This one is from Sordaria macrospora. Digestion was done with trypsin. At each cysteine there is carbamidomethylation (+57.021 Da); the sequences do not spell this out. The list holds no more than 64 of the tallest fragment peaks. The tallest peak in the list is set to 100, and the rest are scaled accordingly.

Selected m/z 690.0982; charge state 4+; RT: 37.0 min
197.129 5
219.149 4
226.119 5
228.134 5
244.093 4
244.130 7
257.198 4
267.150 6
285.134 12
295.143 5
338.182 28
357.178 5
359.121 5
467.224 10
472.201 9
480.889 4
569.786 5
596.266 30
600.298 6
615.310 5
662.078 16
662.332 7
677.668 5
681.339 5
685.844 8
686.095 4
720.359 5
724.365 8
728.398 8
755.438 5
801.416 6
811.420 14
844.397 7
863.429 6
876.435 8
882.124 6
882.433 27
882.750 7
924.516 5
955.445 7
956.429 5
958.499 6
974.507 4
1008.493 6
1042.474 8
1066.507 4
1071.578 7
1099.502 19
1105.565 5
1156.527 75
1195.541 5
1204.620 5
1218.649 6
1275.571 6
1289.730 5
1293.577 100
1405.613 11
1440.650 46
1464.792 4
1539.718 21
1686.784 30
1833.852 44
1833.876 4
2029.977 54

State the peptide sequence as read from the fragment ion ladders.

A precursor at m/z 690.0982 with charge 4+ means a neutral mass of 2756.364 Da.

y ions: C-terminus first, starting mass water plus a proton (19.018):
y2 338.182: +319.164 = possibly R + Y (order not shown)
y3 467.224: +129.042 = E
y4 596.266: +129.042 = E
y5 724.365: +128.099 = K
y? 955.445: +231.080 = possibly A + C(+57.02) (order not shown)
y? 1042.474: +87.029 = S
y? 1099.502: +57.028 = G
y? 1156.527: +57.025 = G
y? 1293.577: +137.050 = H
y? 1440.650: +147.073 = F
y? 1539.718: +99.068 = V
y? 1686.784: +147.066 = F
y? 1833.852: +147.068 = F
y? 2029.977: +196.125 = possibly P + V (order not shown)
Between the last y ion and the whole peptide (MH+): 727.39 = a gap of unknown composition

b ladder, starting at 1.007 for a proton, read from the N-terminus:
b? 228.134: +227.127 = possibly A + R, or L/I + N, or Q + V (order not shown)
b? 357.178: +129.044 = E
b? 472.201: +115.023 = D
b? 600.298: +128.097 = K
b? 728.398: +128.100 = K
b? 924.516: +196.118 = possibly P + V (order not shown)
b? 1071.578: +147.062 = F
b? 1218.649: +147.071 = F
b? 1464.792: +246.143 = possibly F + V (order not shown)

Partial sequence: {227.127}EDKK{196.118}FFVFHGGS{231.080}KEE{319.164}.

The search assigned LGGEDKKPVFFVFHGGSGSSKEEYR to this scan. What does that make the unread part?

The gap of 227.127 is LGG, calculated 227.127.
The gap of 196.118 is PV, calculated 196.121.
The gap of 231.080 is GSS, calculated 231.086.
The gap of 319.164 is YR, calculated 319.164.
The peptide's calculated mass is 2756.356 Da.

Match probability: 99%
Ions assigned:
mz,ion
338.182,y(2)
467.224,y(3)
596.266,y(4)
724.365,y(5)
955.445,y(8)
1042.474,y(9)
1099.502,y(10)
1156.527,y(11)
1293.577,y(12)
1440.650,y(13)
480.889,y(13)³⁺
1539.718,y(14)
1686.784,y(15)
1833.852,y(16)
2029.977,y(18)
228.134,b(3)
357.178,b(4)
472.201,b(5)
600.298,b(6)
728.398,b(7)
924.516,b(9)
1071.578,b(10)
1218.649,b(11)
1464.792,b(13)
801.416,b(14)²⁺
1275.571,y(12)-H2O
1008.493,b(20)-H2O²⁺
685.844,precursor-NH3⁴⁺
197.129,int. PV
244.093,int. GGE
244.130,int. DK
257.198,int. KK
267.150,int. FF-CO
285.134,int. FH
295.143,int. FF
359.121,int. GGED
686.095,precursor-NH3⁴⁺ iso1